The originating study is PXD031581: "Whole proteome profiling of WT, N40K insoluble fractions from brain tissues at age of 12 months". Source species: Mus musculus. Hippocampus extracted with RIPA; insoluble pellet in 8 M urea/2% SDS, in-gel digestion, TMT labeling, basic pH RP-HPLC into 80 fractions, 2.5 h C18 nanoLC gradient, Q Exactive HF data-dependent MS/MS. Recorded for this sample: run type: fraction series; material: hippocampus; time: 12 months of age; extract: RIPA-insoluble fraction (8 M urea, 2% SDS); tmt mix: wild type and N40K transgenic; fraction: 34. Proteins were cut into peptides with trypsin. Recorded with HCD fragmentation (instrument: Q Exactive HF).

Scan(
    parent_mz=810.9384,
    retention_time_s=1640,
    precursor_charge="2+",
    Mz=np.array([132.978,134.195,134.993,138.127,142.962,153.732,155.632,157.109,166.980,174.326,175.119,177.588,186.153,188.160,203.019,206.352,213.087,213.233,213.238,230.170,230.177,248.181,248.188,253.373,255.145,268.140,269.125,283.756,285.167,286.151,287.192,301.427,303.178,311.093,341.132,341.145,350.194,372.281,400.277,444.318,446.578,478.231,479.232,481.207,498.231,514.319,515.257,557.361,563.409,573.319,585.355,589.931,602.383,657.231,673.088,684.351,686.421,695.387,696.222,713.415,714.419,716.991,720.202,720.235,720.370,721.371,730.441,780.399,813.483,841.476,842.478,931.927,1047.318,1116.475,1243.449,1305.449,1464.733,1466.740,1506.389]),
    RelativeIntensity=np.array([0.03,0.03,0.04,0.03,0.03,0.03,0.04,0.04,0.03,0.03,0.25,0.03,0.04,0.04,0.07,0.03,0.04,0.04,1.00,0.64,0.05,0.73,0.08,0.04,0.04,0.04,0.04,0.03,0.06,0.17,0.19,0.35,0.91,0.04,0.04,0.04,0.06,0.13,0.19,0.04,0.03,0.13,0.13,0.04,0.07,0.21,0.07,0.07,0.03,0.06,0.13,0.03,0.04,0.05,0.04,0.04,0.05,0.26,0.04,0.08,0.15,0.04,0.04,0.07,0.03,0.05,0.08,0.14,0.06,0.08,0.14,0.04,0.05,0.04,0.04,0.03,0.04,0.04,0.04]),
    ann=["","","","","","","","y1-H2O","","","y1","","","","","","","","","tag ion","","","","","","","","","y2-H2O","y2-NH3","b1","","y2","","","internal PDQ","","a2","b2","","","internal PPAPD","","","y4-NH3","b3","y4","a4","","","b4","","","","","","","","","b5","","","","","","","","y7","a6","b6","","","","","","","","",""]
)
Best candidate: [+229.1629]-GLNAQQPPAPDQR
Chance of being right: 0.99
Modified residues: a TMT 6/10/11-plex tag on the N-terminus
Monoisotopic mass: 1619.8583 Da
Precursor error: +2.5 ppm
Intensity explained: 42%
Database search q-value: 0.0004
Protein match: Pseudouridylate synthase TRUB2, mitochondrial (Trub2, Q91WG3)
Position in protein: 37-49
Organism: Mus musculus
Measured neutral mass: 1619.862 Da